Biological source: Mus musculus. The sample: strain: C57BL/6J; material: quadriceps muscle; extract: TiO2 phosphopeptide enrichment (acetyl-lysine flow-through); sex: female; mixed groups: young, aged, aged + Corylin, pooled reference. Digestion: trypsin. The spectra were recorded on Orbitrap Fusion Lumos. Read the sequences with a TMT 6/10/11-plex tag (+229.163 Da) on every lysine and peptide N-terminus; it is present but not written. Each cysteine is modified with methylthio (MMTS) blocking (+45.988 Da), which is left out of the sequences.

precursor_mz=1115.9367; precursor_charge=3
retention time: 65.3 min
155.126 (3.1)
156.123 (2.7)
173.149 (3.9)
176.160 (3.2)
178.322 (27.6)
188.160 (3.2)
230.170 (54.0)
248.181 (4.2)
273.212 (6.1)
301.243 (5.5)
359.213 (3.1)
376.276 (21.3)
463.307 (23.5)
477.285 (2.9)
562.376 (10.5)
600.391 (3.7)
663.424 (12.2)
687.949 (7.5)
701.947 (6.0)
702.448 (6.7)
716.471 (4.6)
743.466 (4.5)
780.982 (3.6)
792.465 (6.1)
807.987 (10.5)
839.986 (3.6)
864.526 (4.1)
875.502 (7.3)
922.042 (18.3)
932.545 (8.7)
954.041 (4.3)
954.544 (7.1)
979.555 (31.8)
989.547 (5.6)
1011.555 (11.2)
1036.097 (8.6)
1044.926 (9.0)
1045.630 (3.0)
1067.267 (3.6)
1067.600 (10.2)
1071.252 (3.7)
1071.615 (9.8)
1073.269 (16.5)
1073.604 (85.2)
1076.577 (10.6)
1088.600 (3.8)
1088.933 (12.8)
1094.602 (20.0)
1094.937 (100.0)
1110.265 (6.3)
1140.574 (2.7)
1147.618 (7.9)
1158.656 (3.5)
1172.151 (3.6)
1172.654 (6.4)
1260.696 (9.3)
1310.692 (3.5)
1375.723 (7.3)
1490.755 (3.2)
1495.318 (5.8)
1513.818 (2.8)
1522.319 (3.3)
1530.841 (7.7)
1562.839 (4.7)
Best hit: EKSELKM[+15.9949]EIDDLASNM[+15.9949]ETVSK - very high
Mods: oxidation on M7 and oxidation on M16; Theoretical neutral mass: 3344.7867 Da; Bonds covered: 14 of 20; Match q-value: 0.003; Protein's organism: Mus musculus; Measured neutral mass: 3344.788 Da; Residues the ladder does not order: S3-E4, M7-E8, I9-D10, L12-A13, S14-M16
Matched peaks: whole tag (230.170), b1 (359.213), y1 (376.276), y2 (463.307), y3 (562.376), int ELK (600.391), y4 (663.424), b6 2+ (701.947), b6 2+ isotope (702.448), b2 (716.471), y5 (792.465), b8 2+ (839.986), y6-CH4SO (875.502), b4 (932.545), b10 2+ (954.041), b10 2+ isotope (954.544), y7-CH4SO (989.547), b11 2+ (1011.555), b5 (1045.630), y8-CH4SO (1076.577), b13-H2O 2+ (1094.602), precursor-NH3 3+ (1110.265), y8 (1140.574), y9-CH4SO (1147.618), y10-CH4SO (1260.696), y11-CH4SO (1375.723), y12-CH4SO (1490.755)